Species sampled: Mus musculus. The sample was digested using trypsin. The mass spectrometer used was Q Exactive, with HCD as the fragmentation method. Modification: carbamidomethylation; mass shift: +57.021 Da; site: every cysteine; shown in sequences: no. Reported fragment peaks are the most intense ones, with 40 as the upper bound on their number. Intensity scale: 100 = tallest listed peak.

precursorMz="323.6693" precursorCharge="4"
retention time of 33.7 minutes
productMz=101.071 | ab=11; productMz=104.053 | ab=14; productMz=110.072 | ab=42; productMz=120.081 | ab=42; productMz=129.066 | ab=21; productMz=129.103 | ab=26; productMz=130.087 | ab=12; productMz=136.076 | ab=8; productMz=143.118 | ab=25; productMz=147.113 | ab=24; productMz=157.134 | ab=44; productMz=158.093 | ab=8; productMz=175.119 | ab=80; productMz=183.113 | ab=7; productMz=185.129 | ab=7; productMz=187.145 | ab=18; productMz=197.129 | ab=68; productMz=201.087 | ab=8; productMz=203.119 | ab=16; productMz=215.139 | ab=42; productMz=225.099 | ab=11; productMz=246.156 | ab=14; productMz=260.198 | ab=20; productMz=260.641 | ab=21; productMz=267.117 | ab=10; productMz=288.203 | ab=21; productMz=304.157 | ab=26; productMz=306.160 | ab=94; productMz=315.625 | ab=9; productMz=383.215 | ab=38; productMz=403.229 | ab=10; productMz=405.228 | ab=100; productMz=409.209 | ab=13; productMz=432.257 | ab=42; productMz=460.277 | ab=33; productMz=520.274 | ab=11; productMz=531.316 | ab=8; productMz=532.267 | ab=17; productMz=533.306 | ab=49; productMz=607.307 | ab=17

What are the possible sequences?
AGLTDQVSHHAR
Confidence in the match: 0.99
Could also be: n/a

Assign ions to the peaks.
175.119 y_1; 110.072 imm H; 383.215 y_3; 304.157 y_5(2+); 260.641 y_4(2+); 129.066 b_2; 607.307 y_5; 246.156 y_2; 409.209 y_7-NH3(2+); 520.274 y_4; 101.071 a_2; 158.093 y_1-NH3

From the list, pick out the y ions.
y1, y2, y3, y4 and y5.

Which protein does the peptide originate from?
Atlastin-2 (Atl2, Q6PA06), residues 568 to 579.